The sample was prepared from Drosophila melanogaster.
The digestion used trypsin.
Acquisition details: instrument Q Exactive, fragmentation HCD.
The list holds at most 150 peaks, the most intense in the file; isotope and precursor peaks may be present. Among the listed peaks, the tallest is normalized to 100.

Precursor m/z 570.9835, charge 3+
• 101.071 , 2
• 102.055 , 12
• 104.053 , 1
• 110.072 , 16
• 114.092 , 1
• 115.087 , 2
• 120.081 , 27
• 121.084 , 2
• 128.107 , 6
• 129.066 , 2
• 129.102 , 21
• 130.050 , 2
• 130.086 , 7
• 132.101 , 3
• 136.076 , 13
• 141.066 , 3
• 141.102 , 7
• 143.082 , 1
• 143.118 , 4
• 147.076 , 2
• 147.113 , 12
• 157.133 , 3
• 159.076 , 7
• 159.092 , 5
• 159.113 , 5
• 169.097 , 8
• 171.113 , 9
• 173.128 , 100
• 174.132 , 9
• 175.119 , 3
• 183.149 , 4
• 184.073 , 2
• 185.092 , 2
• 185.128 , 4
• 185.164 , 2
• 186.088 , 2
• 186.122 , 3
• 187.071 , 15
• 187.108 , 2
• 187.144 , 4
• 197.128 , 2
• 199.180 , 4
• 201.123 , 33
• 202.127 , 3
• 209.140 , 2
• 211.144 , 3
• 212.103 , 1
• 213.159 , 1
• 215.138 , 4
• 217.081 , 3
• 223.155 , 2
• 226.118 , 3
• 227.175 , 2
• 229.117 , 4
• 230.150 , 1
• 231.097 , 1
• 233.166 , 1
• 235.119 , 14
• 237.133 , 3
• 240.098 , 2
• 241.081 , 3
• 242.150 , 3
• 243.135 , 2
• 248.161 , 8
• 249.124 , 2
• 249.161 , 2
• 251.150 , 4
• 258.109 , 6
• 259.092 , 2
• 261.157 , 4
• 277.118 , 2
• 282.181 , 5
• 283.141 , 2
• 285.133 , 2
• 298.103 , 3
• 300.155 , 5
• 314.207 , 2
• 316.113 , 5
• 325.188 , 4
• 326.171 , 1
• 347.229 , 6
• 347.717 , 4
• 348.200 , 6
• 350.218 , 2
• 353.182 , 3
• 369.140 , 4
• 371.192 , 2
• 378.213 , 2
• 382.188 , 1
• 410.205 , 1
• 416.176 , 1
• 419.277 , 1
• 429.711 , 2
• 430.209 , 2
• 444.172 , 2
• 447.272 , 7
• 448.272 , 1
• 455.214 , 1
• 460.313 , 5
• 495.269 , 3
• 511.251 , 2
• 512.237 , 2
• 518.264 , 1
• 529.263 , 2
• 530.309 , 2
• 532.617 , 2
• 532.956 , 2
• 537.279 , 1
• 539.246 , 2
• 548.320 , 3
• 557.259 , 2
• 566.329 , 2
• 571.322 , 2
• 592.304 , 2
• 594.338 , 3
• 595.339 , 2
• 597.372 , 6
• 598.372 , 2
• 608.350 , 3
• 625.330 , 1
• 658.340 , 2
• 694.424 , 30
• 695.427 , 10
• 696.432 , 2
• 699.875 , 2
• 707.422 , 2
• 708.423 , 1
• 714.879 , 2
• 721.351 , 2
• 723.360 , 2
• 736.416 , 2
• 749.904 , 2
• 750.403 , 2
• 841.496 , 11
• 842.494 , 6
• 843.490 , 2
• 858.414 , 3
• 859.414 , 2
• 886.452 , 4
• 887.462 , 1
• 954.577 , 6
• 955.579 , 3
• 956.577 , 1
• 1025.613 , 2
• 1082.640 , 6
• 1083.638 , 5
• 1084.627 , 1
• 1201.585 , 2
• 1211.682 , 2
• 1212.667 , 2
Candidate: SILGEEGALFPHIVTK
Match probability: 0.99
Chemical formula: C79H127N19O23; Precursor error: -3.8 ppm; Precursor neutral mass: 1709.929 Da; Stretches of unproven order: S1-I2, G4-E5
Fragment assignments:
147.113 y1 +K
248.161 y2 +T
347.229 y3 +V
460.313 y4 +I
597.372 y5 +H
694.424 y6 +P
347.717 y6^2
841.496 y7 +F
954.577 y8 +L
1025.613 y9 +A
1082.640 y10 +G
1211.682 y11 +E
201.123 b2 +SI
314.207 b3 +L
129.102 y1-H2O
130.086 y1-NH3
230.150 y2-H2O
173.128 a2
101.071 internal GA-CO
129.066 internal GA
143.118 internal LG-CO
157.133 internal AL-CO
159.076 internal GE-CO
171.113 internal LG
185.128 internal AL
185.164 internal IV-CO
187.071 internal GE
199.180 internal IL-CO
213.159 internal IV
223.155 internal HI-CO
227.175 internal IL
231.097 internal EE-CO
235.119 internal PH
240.098 internal EGA-H2O
241.081 internal EE-H2O
242.150 internal GAL
251.150 internal HI
258.109 internal EGA
259.092 internal EE
298.103 internal GEE-H2O
300.155 internal LGE
316.113 internal GEE
348.200 internal PHI
350.218 internal HIV
371.192 internal EGAL
382.188 internal FPH
447.272 internal PHIV
495.269 internal LFPH
548.320 internal PHIVT
102.055 imm. E
110.072 imm. H
120.081 imm. F
121.084 imm. F isotope
174.132 a2 isotope
202.127 b2 isotope
249.161 y2 isotope
448.272 internal PHIV isotope
598.372 y5 isotope
695.427 y6 isotope
696.432 y6 2nd isotope
842.494 y7 isotope
843.490 y7 2nd isotope
955.579 y8 isotope
956.577 y8 2nd isotope
1083.638 y10 isotope